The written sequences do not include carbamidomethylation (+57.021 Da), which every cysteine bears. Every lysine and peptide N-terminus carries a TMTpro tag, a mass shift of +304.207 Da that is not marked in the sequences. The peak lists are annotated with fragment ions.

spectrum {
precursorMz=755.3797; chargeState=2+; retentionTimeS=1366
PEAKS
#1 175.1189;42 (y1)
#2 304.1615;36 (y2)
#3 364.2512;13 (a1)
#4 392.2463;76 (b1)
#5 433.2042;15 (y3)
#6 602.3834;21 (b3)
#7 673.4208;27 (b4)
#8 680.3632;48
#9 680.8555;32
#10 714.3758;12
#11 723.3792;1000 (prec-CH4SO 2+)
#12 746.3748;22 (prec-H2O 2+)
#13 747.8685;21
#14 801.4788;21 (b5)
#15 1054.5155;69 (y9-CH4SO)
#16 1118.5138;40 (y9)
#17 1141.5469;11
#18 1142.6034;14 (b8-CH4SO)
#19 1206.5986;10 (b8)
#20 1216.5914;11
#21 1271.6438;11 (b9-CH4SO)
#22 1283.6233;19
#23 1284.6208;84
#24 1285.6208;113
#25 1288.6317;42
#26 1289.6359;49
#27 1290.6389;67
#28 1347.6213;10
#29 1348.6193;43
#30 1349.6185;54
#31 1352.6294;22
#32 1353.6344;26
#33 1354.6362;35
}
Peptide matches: {"SPLAQM(ox)EEER": "99%"}
Mods: oxidation on M6
Explained intensity: 67%
Bonds covered: 7 of 9
Protein: Septin-7 (Septin7, O55131)
Protein positions: 333-342
Organism: Mus musculus

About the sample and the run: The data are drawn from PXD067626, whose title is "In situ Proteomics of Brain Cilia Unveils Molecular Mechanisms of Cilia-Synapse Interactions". The sample was prepared from Mus musculus. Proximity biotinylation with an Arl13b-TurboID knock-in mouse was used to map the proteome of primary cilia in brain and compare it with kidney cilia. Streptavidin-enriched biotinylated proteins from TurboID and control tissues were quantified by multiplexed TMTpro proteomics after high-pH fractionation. Sample conditions: extract: streptavidin-enriched biotinylated proteins; fraction: fraction 1. Protease for the digest: trypsin. Fragmentation | HCD.